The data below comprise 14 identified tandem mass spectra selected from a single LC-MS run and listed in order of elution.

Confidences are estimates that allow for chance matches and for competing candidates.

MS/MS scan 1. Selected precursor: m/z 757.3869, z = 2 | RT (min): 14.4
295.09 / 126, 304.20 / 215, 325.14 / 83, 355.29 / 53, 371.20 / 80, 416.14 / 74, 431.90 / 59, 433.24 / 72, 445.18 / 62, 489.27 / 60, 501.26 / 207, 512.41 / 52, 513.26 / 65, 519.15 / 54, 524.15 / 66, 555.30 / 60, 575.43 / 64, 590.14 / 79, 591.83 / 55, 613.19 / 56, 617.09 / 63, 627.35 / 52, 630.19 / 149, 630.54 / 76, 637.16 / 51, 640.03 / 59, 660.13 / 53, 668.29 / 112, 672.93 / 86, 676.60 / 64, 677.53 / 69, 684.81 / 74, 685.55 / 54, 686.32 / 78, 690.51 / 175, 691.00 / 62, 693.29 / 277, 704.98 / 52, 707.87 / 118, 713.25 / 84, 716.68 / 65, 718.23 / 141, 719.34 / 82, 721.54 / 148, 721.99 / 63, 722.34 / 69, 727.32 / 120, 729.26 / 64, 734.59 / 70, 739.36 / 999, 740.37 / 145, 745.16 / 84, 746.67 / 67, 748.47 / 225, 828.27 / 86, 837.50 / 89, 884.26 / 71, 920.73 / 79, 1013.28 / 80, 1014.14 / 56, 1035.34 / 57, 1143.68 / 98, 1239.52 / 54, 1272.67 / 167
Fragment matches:
mz,ion
693.29,y12(2+)
748.47,p-H2O(2+)
501.26,y4
1272.67,y11
630.19,y5
727.32,y6
668.29,b6-H2O
1143.68,y10
828.27,y7
1013.28,b9
371.20,b3
686.32,b6
884.26,b8
1014.14,b9 iso1
613.19,y5-NH3
1239.52,b11
Putative peptide: KLEEGETPEPEKK [almost certain, 99%]
Modifications: none; Precursor mass error: -5.2 ppm; Source protein: 40S ribosomal protein S8 (AB1Y20_020373, A0AB34JWR5)

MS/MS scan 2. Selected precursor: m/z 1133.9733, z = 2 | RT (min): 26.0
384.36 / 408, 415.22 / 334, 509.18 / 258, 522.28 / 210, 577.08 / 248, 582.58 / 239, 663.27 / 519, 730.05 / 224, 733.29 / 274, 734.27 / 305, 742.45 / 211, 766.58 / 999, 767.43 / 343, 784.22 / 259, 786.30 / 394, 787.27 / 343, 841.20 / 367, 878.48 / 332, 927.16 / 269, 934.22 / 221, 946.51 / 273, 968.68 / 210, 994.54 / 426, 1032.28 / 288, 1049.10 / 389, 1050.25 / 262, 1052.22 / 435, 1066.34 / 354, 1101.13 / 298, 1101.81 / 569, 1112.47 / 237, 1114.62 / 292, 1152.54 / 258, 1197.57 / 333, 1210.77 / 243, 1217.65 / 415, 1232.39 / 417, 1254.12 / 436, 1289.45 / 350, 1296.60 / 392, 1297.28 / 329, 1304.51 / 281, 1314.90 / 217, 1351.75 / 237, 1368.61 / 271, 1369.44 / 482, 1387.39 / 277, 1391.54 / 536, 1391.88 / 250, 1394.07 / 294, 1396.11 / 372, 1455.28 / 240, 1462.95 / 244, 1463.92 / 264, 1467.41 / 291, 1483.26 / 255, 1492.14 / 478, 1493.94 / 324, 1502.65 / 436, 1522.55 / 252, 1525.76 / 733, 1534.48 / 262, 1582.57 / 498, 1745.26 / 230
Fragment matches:
mz,ion
766.58,y8
1391.54,y14
663.27,b7
1217.65,y12
767.43,y8 iso1
734.27,b8
1304.51,y13
1387.39,b15
946.51,b11-NH3
1112.47,y11-H2O
Putative peptide: SEGSSSQAAASSSYSNPSSSSSSK [highly likely, 90%]
Modifications: none; Precursor mass error: -6.6 ppm; Source protein: Uncharacterized protein (AB1Y20_017762, A0AB34JPC4)

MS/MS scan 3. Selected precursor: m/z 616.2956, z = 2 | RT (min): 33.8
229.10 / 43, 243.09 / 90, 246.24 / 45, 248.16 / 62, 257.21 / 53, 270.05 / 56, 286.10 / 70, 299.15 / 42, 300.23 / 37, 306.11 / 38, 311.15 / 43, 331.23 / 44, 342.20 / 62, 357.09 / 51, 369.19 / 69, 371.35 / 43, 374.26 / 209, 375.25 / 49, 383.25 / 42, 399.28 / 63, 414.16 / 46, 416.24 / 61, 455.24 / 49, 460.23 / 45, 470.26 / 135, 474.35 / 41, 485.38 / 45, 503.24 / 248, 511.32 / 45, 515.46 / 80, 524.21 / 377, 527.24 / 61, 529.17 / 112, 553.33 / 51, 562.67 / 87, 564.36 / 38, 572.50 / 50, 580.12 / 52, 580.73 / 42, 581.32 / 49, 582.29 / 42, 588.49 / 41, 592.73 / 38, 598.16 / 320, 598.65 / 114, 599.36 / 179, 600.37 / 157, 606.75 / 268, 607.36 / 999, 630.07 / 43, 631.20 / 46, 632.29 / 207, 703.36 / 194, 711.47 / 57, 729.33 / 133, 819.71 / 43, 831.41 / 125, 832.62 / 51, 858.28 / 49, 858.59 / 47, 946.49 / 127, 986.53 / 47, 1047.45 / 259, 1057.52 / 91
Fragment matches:
mz,ion
607.36,p-H2O(2+)
524.21,y9(2+)
1047.45,y9
503.24,y4
374.26,y3
632.29,y5
703.36,y6
729.33,b7
946.49,y8
831.41,y7
529.17,b5
1057.52,b10
515.46,y9-H2O(2+)
286.10,b3
416.24,y7(2+)
375.25,y3 iso1
986.53,b9
246.24,y2
511.32,b5-H2O
229.10,y2-NH3
383.25,b4-H2O
Putative peptide: ALTDQAEEQAR [almost certain, 99%]
Modifications: none; Precursor mass error: -6.0 ppm; Source protein: Cyclic nucleotide-binding domain-containing protein (AB1Y20_021003, A0AB34JIV4)

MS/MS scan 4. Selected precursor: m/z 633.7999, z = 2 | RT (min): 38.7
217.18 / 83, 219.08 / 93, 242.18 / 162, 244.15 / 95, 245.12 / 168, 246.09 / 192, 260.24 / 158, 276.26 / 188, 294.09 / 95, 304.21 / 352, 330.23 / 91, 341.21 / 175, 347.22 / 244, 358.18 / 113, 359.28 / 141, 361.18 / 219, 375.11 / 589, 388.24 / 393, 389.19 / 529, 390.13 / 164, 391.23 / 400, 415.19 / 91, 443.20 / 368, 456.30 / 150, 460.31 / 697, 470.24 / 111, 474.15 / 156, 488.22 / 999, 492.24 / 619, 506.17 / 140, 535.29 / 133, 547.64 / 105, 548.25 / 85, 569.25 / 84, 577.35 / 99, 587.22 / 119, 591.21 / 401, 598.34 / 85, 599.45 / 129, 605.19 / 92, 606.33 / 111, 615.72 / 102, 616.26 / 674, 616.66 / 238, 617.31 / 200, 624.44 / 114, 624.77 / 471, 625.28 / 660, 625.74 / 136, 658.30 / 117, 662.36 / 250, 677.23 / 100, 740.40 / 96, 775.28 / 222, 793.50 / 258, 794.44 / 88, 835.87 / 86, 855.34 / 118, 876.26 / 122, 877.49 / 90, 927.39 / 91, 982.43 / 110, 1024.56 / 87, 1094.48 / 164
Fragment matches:
mz,ion
625.28,p-H2O(2+)
492.24,y4
591.21,y5
391.23,y3
304.21,y2
793.50,y7
662.36,y6
775.28,b8
1094.48,y10
474.15,b5
456.30,b5-H2O
587.22,b6-H2O
658.30,b7-H2O
244.15,b3
605.19,b6
794.44,y7 iso1
Putative peptide: TAATEMAVTSER [almost certain, 99%]
Modifications: none; Precursor mass error: -5.5 ppm; Source protein: Transporter (AB1Y20_006814, A0AB34J0X7)

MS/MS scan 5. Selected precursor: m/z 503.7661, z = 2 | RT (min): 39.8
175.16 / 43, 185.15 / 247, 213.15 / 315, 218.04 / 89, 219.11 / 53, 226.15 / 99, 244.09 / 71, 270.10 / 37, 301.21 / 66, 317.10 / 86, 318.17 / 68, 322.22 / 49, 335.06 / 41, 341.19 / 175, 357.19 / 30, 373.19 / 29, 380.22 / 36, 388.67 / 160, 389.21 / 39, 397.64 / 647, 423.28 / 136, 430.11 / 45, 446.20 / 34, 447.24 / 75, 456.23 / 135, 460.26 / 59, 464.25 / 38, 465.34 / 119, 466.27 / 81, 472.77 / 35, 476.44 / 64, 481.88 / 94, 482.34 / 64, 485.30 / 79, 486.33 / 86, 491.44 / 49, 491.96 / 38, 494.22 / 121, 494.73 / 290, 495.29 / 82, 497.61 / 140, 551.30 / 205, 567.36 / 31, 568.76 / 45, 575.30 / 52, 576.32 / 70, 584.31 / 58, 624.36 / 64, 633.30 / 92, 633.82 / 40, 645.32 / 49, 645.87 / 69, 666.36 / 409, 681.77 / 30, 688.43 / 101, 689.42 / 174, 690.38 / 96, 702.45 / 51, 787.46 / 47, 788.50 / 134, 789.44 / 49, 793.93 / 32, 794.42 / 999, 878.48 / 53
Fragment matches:
mz,ion
794.42,y7
397.64,y7(2+)
666.36,y6
213.15,b2
494.73,p-H2O(2+)
185.15,a2
551.30,y5
341.19,b3
388.67,y7-H2O(2+)
423.28,y3
456.23,b4
494.22,y4
485.30,a5
447.24,y8(2+)
584.31,b6
322.22,y2
175.16,y1
567.36,b6-NH3
Putative peptide: LVQDGATFR [almost certain, 99%]
Modifications: none; Precursor mass error: -6.6 ppm; Source protein: enoyl-[acyl-carrier-protein] reductase (AB1Y20_004257, A0AB34J974)

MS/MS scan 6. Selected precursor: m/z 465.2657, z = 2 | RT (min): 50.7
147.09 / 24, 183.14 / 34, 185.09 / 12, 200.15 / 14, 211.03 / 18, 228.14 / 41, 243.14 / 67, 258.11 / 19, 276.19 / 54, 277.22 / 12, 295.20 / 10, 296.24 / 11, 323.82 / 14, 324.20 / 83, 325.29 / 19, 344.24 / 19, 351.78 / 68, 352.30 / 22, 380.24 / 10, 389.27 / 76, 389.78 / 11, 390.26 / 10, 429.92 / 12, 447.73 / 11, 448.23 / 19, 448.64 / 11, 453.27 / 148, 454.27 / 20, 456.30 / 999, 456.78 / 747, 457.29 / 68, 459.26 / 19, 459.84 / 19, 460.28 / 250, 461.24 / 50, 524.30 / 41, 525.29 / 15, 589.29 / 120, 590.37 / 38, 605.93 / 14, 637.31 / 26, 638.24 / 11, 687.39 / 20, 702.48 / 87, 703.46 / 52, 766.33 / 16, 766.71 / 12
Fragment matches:
mz,ion
456.30,p-H2O(2+)
460.28,y4
453.27,b4-NH3
589.29,y5
702.48,y6
324.20,b3-NH3
389.27,y3
351.78,y6(2+)
276.19,y2
703.46,y6 iso1
461.24,y4 iso1
228.14,b2
524.30,b5-NH3
590.37,y5 iso1
637.31,b6-NH3
147.09,y1
454.27,b4-NH3 iso1
525.29,b5-NH3 iso1
638.24,b6-NH3 iso1
Putative peptide: QVLEALEK [almost certain, 99%]
Modifications: none; Precursor mass error: -6.6 ppm; Source protein: BRK domain-containing protein (AB1Y20_013409, A0AB34IFQ7)

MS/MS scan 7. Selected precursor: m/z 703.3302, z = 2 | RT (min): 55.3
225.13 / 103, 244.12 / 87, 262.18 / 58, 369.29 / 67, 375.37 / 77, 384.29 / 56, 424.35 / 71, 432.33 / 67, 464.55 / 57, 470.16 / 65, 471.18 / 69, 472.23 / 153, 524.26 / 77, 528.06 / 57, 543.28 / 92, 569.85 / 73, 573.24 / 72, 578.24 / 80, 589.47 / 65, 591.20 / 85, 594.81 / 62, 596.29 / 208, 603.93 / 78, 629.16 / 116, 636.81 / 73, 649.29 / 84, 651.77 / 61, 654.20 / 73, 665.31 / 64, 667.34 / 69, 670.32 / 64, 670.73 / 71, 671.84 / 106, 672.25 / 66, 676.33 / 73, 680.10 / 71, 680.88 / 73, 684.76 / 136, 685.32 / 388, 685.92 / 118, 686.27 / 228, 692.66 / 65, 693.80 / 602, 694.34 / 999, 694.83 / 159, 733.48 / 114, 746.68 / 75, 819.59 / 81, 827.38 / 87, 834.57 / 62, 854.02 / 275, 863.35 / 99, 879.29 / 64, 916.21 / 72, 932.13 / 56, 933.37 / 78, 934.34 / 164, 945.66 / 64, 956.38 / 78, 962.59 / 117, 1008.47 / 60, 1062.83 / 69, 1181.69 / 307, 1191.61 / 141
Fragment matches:
mz,ion
694.34,p-H2O(2+)
685.32,b6-H2O
596.29,y10(2+)
934.34,y8
472.23,b4
1191.61,y10
863.35,y7
543.28,b5
244.12,y2-H2O
432.33,y7(2+)
262.18,y2
Putative peptide: TIEQAC[Carbamidomethyl]NDVLDK [almost certain, 99%]
Modifications: carbamidomethylation on C6; Precursor mass error: -6.9 ppm; Source protein: Saposin B-type domain-containing protein (AB1Y20_013267, A0AB34IMY7)

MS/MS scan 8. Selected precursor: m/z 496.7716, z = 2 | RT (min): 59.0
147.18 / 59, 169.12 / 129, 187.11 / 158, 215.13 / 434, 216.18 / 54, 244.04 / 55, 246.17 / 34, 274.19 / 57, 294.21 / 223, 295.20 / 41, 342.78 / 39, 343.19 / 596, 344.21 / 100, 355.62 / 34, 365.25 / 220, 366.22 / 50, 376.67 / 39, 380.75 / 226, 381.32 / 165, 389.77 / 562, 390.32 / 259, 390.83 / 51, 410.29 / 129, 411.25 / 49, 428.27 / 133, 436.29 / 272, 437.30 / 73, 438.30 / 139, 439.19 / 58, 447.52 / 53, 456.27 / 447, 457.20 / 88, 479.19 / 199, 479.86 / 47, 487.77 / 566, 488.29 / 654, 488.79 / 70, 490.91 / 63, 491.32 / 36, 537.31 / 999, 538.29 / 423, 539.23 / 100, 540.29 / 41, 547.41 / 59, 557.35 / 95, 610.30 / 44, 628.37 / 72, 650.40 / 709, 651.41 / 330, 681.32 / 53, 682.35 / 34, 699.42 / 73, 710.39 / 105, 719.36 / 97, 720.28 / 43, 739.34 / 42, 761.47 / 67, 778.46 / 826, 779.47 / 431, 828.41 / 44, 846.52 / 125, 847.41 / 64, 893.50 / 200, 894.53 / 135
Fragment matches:
mz,ion
537.31,y5
778.46,y7
650.40,y6
343.19,b3
487.77,p-H2O(2+)
389.77,y7(2+)
456.27,b4
215.13,b2
779.47,y7 iso1
538.29,y5 iso1
651.41,y6 iso1
436.29,y4
380.75,y7-H2O(2+)
294.21,y2
365.25,y3
893.50,y8
187.11,a2
438.30,b4-H2O
894.53,y8 iso1
428.27,a4
846.52,b8
557.35,b5
457.20,b4 iso1
699.42,b7
437.30,y4 iso1
628.37,b6
761.47,y7-NH3
847.41,b8 iso1
147.18,y1
681.32,b7-H2O
366.22,y3 iso1
828.41,b8-H2O
610.30,b6-H2O
Putative peptide: VDQITAAFK [almost certain, 99%]
Modifications: none; Precursor mass error: -5.2 ppm; Source protein: Succinate--CoA ligase [ADP-forming] subunit beta, mitochondrial (AB1Y20_012621, A0AB34IL53)

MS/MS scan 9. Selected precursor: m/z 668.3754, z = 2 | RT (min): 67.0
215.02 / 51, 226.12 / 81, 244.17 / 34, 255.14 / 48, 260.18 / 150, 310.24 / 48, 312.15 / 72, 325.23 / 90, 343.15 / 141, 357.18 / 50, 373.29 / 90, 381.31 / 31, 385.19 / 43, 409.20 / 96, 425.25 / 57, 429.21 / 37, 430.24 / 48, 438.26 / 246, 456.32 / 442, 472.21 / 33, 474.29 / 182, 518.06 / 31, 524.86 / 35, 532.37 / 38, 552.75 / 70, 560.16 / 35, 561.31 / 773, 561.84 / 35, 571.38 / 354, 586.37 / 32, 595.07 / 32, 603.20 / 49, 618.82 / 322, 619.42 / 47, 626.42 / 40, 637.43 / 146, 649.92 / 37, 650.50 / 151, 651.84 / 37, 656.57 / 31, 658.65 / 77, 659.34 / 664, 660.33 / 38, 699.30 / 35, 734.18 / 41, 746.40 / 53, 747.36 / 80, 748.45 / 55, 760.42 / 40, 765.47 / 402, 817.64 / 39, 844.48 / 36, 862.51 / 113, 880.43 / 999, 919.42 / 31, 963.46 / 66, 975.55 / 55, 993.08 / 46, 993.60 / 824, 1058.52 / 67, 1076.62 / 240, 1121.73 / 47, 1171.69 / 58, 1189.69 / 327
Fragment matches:
mz,ion
880.43,y7
993.60,y8
561.31,y9(2+)
659.34,p-H2O(2+)
456.32,b4
765.47,y6
571.38,b5
1189.69,b10
618.82,y10(2+)
438.26,b4-H2O
1076.62,b9
474.29,y4
260.18,y2
637.43,y5
343.15,b3
862.51,b7
325.23,b3-H2O
373.29,y3
1058.52,b9-H2O
963.46,b8
1171.69,b10-H2O
975.55,y8-H2O
215.02,b2
1121.73,y9
619.42,y5-H2O
844.48,b7-H2O
699.30,b6
Putative peptide: VDKLDQYTILK [almost certain, 99%]
Modifications: none; Precursor mass error: -6.2 ppm; Source protein: Large ribosomal subunit protein uL23 N-terminal domain-containing protein (AB1Y20_023736, A0AB34JH39)

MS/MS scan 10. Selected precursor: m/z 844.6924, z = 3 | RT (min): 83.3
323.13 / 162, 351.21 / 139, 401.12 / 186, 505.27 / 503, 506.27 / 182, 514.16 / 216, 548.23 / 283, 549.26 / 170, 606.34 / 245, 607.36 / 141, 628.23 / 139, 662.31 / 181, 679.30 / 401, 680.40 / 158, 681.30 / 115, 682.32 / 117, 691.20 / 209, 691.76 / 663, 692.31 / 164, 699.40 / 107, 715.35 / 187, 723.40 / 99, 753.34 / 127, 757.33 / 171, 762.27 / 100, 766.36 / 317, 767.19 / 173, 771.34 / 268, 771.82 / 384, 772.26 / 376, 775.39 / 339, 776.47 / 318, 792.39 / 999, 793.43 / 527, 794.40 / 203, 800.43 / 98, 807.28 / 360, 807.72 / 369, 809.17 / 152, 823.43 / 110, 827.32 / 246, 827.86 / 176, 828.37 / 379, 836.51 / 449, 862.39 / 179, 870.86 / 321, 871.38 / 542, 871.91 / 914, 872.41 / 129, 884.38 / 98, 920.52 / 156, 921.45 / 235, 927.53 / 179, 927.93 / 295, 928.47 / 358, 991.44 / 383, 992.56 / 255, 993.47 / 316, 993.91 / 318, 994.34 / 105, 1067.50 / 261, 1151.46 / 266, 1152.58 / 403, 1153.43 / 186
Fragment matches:
mz,ion
792.39,b7
691.76,y12(2+)
793.43,b7 iso1
505.27,y4
679.30,b6
991.44,b9
807.28,y14(2+)
775.39,b7-NH3
870.86,y15(2+)
766.36,y6
548.23,b5
771.34,y13(2+)
1151.46,b10
992.56,b9 iso1
827.32,b15(2+)
606.34,y5
401.12,b4
506.27,y4 iso1
662.31,b6-NH3
927.53,y16(2+)
767.19,y6 iso1
680.40,b6 iso1
920.52,b8
884.38,b16(2+)
Putative peptide: SNQAFMIQAC[Carbamidomethyl]PTSC[Carbamidomethyl]GLC[Carbamidomethyl]TPTC[Carbamidomethyl]K [highly likely, 90%]
Modifications: carbamidomethylation on C10, carbamidomethylation on C14, carbamidomethylation on C17 and carbamidomethylation on C21; Precursor mass error: -7.2 ppm; Source protein: ShKT domain-containing protein (AB1Y20_019790, A0AB34JVN0)

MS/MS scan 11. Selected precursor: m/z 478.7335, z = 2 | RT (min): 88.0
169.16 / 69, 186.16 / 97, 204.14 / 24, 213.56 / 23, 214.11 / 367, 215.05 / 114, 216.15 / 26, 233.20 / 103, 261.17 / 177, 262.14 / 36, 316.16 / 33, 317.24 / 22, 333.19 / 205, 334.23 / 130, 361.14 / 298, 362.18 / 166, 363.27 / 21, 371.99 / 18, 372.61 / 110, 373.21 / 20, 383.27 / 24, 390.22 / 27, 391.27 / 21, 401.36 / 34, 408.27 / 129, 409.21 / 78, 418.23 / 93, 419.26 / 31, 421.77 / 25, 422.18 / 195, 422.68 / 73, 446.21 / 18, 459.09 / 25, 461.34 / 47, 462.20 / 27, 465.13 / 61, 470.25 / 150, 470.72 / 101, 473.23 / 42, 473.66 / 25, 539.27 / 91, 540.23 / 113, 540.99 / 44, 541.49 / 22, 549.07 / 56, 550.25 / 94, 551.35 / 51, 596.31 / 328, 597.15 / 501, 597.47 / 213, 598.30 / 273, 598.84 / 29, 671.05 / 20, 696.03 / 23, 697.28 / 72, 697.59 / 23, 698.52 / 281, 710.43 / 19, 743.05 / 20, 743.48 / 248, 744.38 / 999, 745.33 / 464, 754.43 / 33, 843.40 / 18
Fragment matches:
mz,ion
214.11,b3
596.31,y6
361.14,b4
743.48,y7
333.19,a4
261.17,y3
408.27,y4
186.16,a3 or y2-H2O
418.23,b5
539.27,y5
419.26,b5 iso1
421.77,y8(2+)
204.14,y2
Putative peptide: GGVFGMFGGK [almost certain, 99%]
Modifications: none; Precursor mass error: -6.4 ppm; Source protein: Uncharacterized protein (AB1Y20_009519, A0AB34K4G8)

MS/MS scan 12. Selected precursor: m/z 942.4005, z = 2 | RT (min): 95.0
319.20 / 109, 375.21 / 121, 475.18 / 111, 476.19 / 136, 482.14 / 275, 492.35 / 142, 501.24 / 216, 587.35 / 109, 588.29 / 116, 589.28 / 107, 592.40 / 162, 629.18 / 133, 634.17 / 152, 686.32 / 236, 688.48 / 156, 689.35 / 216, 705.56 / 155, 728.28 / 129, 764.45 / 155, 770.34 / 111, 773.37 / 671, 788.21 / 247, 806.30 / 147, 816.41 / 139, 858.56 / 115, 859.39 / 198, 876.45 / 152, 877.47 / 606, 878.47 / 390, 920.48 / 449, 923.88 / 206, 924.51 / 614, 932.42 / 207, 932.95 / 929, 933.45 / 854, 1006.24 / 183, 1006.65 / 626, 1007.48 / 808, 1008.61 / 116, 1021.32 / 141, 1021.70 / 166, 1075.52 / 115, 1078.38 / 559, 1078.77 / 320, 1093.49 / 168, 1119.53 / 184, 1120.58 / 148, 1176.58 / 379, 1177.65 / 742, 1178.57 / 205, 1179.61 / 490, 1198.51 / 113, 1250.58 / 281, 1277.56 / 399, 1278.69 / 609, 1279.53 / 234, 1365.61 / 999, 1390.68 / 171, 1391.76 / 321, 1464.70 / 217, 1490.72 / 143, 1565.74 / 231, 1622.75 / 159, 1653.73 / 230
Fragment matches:
mz,ion
1365.61,y12
932.95,p-H2O(2+)
773.37,y6
1078.38,y9
1179.61,y10
920.48,y7
1250.58,y11
482.14,y3
686.32,y5
1565.74,y14
1464.70,y13
501.24,b5-H2O
1093.49,b11-H2O
634.17,b6
806.30,b8
629.18,y4
1198.51,b12
319.20,b3
Putative peptide: C[Carbamidomethyl]SATVDATGTFSGFC[Carbamidomethyl]FR [almost certain, 99%]
Modifications: carbamidomethylation on C1 and carbamidomethylation on C15; Precursor mass error: -6.0 ppm; Source protein: Uncharacterized protein (AB1Y20_020110, A0AB34JU89)

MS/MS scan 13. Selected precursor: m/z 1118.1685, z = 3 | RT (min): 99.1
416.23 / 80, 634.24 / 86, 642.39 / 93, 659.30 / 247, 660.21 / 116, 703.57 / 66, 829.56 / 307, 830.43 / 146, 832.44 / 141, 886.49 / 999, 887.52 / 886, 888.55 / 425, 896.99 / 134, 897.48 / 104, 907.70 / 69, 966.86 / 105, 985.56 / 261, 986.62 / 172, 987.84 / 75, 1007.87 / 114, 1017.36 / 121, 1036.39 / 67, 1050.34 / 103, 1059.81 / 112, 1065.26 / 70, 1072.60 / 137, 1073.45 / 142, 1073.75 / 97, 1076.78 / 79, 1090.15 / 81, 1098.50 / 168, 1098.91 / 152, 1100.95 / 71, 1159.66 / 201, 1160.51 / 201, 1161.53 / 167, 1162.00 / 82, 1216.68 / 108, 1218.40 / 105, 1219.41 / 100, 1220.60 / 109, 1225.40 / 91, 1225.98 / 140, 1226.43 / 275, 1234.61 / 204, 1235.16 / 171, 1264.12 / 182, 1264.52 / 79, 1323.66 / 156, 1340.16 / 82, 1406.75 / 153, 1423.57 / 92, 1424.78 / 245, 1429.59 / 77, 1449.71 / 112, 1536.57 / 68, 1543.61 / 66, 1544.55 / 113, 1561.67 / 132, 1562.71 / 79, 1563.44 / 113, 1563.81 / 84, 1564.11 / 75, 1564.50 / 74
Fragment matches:
mz,ion
886.49,y8
829.56,y7
985.56,y9
659.30,y5 or b11(2+)
1159.66,y11
986.62,y9 iso1
830.43,y7 iso1
1072.60,y10
1561.67,b13
1544.55,b13-NH3
642.39,y5-NH3
416.23,y3
1429.59,b12-NH3
1543.61,b13-H2O
Putative peptide: EVDPTVYHMMNEDPGDVTYSSVGGLNEQIR [highly likely, 90%]
Modifications: none; Precursor mass error: -5.6 ppm; Source protein: AAA+ ATPase domain-containing protein (AB1Y20_019606, A0AB34JUY0)

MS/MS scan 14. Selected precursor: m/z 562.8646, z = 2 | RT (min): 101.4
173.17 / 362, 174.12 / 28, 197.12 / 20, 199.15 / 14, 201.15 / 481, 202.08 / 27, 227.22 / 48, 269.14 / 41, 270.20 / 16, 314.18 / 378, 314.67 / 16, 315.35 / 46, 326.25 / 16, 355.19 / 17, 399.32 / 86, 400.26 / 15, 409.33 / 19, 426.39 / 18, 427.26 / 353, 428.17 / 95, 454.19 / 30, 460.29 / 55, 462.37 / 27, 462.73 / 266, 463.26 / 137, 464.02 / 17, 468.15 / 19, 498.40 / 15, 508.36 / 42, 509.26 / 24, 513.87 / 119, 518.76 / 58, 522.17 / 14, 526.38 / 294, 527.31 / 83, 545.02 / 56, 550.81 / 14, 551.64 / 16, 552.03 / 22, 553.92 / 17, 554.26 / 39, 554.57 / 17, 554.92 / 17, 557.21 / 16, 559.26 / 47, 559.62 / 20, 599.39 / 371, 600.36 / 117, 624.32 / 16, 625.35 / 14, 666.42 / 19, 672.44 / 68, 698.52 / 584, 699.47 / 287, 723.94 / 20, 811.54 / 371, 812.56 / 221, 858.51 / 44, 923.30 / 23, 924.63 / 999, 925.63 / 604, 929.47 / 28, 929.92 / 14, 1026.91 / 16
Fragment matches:
mz,ion
924.63,y8
925.63,y8 iso1
698.52,y6
201.15,b2
314.18,b3
599.39,y5
811.54,y7
173.17,a2
427.26,b4
526.38,b5
699.47,y6 iso1
462.73,y8(2+)
812.56,y7 iso1
600.36,y5 iso1
428.17,b4 iso1
399.32,a4
527.31,b5 iso1
508.36,b5-H2O
Putative peptide: TVLIVPELLK [highly likely, 90%]
Modifications: none; Precursor mass error: -6.2 ppm; Source protein: 5'-nucleotidase (AB1Y20_014542, A0AB34IDD7)

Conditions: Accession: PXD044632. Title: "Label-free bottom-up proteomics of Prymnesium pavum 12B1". Sample: Prymnesium parvum. Conditions of this sample: strain: 12B1; material: lyophilized cell pellet; extract: tryptic peptides (urea/SDS lysate). The proteins underwent trypsin digestion. Peptides were fragmented with CID and the spectra were recorded on Orbitrap Fusion. Fragment masses are of low resolution, good to about 0.5 m/z.